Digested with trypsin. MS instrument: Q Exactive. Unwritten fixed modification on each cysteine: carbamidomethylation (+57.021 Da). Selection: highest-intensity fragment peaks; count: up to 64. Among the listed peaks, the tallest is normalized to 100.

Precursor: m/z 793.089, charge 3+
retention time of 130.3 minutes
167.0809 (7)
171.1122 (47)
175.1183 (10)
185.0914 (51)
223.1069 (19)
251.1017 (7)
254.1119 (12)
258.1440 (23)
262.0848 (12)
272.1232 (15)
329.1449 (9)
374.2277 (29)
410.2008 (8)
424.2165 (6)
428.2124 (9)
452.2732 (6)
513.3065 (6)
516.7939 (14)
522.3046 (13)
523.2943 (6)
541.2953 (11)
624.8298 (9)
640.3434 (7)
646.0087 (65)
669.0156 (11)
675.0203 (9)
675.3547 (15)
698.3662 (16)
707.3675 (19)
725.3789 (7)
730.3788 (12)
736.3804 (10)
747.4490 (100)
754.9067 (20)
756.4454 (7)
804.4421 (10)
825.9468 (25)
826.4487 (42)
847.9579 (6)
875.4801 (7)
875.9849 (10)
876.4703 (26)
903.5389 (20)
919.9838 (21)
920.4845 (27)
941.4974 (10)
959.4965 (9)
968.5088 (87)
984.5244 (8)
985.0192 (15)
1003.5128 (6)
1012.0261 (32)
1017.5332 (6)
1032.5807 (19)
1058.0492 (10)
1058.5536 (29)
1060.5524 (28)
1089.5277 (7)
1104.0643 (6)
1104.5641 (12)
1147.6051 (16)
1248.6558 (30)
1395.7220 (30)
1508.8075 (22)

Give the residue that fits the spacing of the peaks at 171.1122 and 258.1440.
gap=87.0318; residue=serine (S); residue mass=87.0320

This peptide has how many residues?
It contains 23 residues.

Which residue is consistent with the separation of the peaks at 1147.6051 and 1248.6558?
The difference is 101.0507, which corresponds to threonine (T), residue mass 101.0477.

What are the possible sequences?
VASPSPSGSVLFTDEGVPKFLSR
Chance of being right: 0.99

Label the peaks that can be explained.
167.0809 (internal-SP-18) | 171.1122 (b(2)) | 175.1183 (y(1)) | 185.0914 (internal-SP) | 254.1119 (internal-SPS-18) | 258.1440 (b(3)) | 272.1232 (internal-SPS) | 329.1449 (internal-SPSG) | 374.2277 (y(6)(2+)) | 424.2165 (b(5)-18) | 428.2124 (internal-PSGSV) | 452.2732 (y(8)(2+)) | 516.7939 (y(9)(2+)) | 522.3046 (y(4)) | 541.2953 (internal-PSGSVL) | 624.8298 (y(11)(2+)) | 698.3662 (y(12)(2+)) | 707.3675 (y(20)(3+)) | 736.3804 (y(21)(3+)) | 747.4490 (y(6)) | 754.9067 (y(13)(2+)) | 804.4421 (y(14)(2+)) | 847.9579 (y(15)(2+)) | 876.4703 (y(16)(2+)) | 903.5389 (y(8)) | 919.9838 (y(17)(2+)) | 920.4845 (y(17)(2+)+i) | 959.4965 (y(18)-18(2+)) | 968.5088 (y(18)(2+)) | 1003.5128 (y(19)-17(2+)) | 1012.0261 (y(19)(2+)) | 1032.5807 (y(9)) | 1058.5536 (b(21)(2+)) | 1060.5524 (y(20)(2+)) | 1104.0643 (y(21)(2+)) | 1104.5641 (y(21)(2+)+i) | 1147.6051 (y(10)) | 1248.6558 (y(11)) | 1395.7220 (y(12)) | 1508.8075 (y(13))